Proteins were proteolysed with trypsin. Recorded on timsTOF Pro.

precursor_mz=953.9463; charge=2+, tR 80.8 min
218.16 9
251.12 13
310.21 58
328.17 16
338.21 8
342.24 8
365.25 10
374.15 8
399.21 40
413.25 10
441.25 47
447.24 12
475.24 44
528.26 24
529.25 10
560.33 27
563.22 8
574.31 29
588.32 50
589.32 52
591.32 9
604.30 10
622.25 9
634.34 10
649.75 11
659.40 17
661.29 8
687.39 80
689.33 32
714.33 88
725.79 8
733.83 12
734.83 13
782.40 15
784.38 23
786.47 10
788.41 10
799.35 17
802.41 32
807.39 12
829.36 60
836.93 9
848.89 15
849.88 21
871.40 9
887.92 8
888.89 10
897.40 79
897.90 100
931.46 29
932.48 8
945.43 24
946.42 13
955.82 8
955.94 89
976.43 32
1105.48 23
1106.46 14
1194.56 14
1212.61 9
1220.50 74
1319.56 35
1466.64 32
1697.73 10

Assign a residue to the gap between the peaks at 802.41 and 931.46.
Observed difference: 129.05. Matching residue: glutamate (E). Residue mass: 129.04.

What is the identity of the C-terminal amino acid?
Arginine [R].

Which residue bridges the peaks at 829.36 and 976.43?
The interval measures 147.07 and matches phenylalanine (F), residue mass 147.07.

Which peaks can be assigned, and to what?
  897.90 y14^2 M+1
  714.33 y5
  687.39 b6
  897.40 y14^2
  1220.50 y9
  829.36 y6
  310.21 b3
  588.32 b5
  441.25 b4
  475.24 int. PVMF
  399.21 y3
  1319.56 y10
  689.33 int. PVMFVD
  1466.64 y11
  802.41 b7
  976.43 y7
  931.46 b8
  574.31 int. PVMFV
  560.33 a5
  945.43 p-NH3^2
  528.26 y4
  1105.48 y8
  799.35 y12^2
  659.40 a6
  328.17 int. PVM
  848.89 y13^2
  733.83 y11^2
  888.89 y14-NH3^2

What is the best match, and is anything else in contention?
LPVMFVDEFDWEHSR
Probability correct: 0.99

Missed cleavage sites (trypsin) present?
No, none.

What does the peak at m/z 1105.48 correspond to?
m/z 1105.48 is identified as y8, representing the last 8 residues (EFDWEHSR), charge 1+.

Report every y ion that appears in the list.
y3, y4, y5, y6, y7, y8, y9, y10, y11, y12, y13 and y14.

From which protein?
Uncharacterized protein (EDS130_LOCUS29853, A0A815CP04, Adineta ricciae), residues 337 to 351 (not unique: other genes encoding it, 6).